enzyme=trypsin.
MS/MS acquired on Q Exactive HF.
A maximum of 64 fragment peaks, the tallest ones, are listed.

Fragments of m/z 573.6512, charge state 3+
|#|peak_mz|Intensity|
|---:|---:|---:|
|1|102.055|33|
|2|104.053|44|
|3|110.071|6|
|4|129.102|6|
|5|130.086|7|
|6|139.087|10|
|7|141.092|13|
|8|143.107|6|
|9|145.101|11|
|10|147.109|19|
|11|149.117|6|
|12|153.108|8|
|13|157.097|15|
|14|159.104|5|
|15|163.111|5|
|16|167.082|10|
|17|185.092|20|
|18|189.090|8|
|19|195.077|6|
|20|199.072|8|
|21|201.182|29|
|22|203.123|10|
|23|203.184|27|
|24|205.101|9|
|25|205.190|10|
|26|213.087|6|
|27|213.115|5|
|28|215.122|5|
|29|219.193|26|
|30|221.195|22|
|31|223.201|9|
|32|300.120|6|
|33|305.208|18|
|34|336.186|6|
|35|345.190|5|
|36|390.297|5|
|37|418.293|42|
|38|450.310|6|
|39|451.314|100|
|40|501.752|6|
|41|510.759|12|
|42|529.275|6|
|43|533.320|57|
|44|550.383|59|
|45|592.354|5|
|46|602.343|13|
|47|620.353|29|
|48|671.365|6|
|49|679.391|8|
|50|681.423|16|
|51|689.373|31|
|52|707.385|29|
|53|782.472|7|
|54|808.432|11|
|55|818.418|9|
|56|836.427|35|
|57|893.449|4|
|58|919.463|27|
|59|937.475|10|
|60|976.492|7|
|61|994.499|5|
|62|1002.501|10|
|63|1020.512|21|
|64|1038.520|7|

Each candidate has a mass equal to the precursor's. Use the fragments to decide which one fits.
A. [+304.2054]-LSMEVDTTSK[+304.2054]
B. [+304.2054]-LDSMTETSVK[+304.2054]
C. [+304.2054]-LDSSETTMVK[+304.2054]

C, sequence [+304.2054]-LDSSETTMVK[+304.2054].

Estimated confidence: very high, 99%
Assigned peaks: 451.314 y1; 550.383 y2; 681.423 y3; 782.472 y4; 418.293 b1; 533.320 b2; 620.353 b3; 707.385 b4; 836.427 b5; 937.475 b6; 1038.520 b7; 602.343 b3-H2O; 689.373 b4-H2O; 818.418 b5-H2O; 919.463 b6-H2O; 1020.512 b7-H2O; 390.297 a1; 592.354 a3; 679.391 a4; 808.432 a5; 102.055 immonium E; 104.053 immonium M; 305.208 whole tag